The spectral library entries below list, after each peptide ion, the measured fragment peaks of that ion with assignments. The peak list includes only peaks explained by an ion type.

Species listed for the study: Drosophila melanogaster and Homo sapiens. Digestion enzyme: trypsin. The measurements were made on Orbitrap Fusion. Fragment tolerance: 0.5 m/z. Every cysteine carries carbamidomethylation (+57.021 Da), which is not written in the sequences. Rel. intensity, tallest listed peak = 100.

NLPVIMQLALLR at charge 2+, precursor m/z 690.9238
175.02 (13) y1
200.11 (90) a2
211.14 (6) b2-NH3
228.06 (22) b2
288.17 (11) y2
308.11 (4) b3-NH3
325.12 (10) b3
401.24 (11) y3
424.25 (8) b4
472.24 (15) y4
577.37 (100) y10++
585.29 (23) y5
586.34 (5) y5 iso1
634.04 (4) y11++
713.34 (33) y6
714.31 (9) y6 iso1
844.33 (59) y7
845.32 (22) y7 iso1
957.42 (79) y8
958.42 (45) y8 iso1
1056.50 (23) y9
1057.40 (9) y9 iso1
1153.53 (99) y10
1154.60 (62) y10 iso1
Chance of being right: 0.99